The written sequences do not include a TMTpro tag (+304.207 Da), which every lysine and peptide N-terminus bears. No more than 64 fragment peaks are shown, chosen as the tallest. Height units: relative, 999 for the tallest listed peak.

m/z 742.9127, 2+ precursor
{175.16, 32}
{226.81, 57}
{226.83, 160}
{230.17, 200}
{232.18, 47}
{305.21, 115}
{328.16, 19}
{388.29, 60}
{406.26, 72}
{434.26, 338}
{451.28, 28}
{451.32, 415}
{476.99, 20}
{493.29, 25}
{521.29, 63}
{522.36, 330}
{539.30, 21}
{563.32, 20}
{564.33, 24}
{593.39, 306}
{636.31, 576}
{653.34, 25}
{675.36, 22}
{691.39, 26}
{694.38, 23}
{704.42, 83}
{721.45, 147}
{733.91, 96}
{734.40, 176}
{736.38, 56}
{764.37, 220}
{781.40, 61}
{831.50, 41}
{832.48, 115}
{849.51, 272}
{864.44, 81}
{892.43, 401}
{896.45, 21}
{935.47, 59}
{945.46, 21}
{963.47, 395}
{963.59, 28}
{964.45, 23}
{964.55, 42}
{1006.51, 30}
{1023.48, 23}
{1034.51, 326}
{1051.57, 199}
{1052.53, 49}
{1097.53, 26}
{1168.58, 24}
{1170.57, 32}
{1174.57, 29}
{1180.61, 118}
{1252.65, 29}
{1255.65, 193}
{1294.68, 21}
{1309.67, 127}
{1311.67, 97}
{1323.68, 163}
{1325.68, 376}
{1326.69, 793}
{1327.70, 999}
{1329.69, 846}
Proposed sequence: ESDQQAAK
Match probability: 99%
Formula: C50[13C]14H107N13[15N]4O22 | Calculated monoisotopic mass: 1483.8128 Da | Error: -1.3 ppm | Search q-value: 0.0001 | Residues whose order the peaks leave open: none
Peak identities: 636.31 [b3] | 451.32 [y1] | 892.43 [b5] | 963.47 [b6] | 434.26 [b1] | 522.36 [y2] | 1034.51 [b7] | 593.39 [y3] | 849.51 [y5] | 764.37 [b4] | 1051.57 [y7] | 734.40 [p-NH3 2+] | 721.45 [y4] | 832.48 [y5-NH3] | 305.21 [cleaved tag] | 733.91 [p-H2O 2+] | 704.42 [y4-NH3] | 864.44 [a5] | 406.26 [a1] | 521.29 [b2] | 935.47 [a6] | 736.38 [a4] | 964.55 [y6] | 1006.51 [a7] | 493.29 [a2] | 945.46 [b6-H2O] | 328.16 [QQA internal]

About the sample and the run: Digested with trypsin. The instrument was Orbitrap Fusion Lumos.